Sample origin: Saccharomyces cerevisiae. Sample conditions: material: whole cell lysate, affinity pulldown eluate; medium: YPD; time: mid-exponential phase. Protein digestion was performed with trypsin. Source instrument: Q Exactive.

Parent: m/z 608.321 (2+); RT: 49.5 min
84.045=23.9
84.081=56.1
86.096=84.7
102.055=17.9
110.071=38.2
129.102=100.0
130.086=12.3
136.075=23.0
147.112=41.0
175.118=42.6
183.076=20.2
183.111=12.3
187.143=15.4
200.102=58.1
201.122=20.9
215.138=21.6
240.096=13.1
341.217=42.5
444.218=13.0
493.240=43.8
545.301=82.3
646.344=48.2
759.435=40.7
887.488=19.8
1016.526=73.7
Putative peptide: AQEQLTPSVSR
ID confidence: 99%
Alternative assignments: n/a
Modified residues: none
Molecular formula: C50H86N16O19
Calculated mass: 1214.6255 Da
Explained intensity: 57%
Cleavages seen: 6 of 10
Neutral mass: 1214.627 Da
Fragment ions: 175.118: y1 +R, 545.301: y5, 646.344: y6 +T, 759.435: y7 +L, 887.488: y8 +Q, 1016.526: y9 +E, 200.102: b2 +AQ, 183.076: b2-NH3, 187.143: internal-LT-CO, 215.138: internal-LT, 84.045: imm E-H2O, 86.096: imm L/I, 102.055: imm E